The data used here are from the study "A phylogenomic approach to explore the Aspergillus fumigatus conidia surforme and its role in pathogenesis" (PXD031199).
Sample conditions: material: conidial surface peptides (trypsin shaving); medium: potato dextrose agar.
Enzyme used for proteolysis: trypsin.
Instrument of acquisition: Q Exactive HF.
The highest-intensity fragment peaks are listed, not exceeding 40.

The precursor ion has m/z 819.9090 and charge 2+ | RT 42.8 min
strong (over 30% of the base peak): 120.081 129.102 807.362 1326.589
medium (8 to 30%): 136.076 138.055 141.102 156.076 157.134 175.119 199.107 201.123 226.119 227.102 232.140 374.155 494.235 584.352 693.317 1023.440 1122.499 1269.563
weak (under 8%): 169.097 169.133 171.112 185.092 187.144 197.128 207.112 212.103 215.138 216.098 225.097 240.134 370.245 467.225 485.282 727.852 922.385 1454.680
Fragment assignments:
807.362: y6
120.081: imm F
1326.589: y11
1023.440: y8
175.119: y1
136.076: imm Y
1122.499: y9
157.134: a2
693.317: y5
227.102: PE internal
1269.563: y10
201.123: VT internal
199.107: PE-CO internal
467.225: y3
370.245: b4
212.103: NP internal
727.852: y12++
1454.680: y12
922.385: y7
Candidate sequences:
1. AIKGFVTDNPEYER - 99%
Modifications: none | Molecular formula: C73H111N19O24 | Monoisotopic mass: 1637.8049 Da | Precursor mass error: -0.9 ppm | Matched intensity: 54% | Cleavages seen: 10 of 13 | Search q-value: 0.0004 | Protein match: 60S acidic ribosomal protein P0 (NFIA_019660, A1D4B8) | Position in protein: 62-75 | Measured neutral mass: 1637.803 Da | Stretches of unproven order: A1-I2, P10-E11, Y12-E13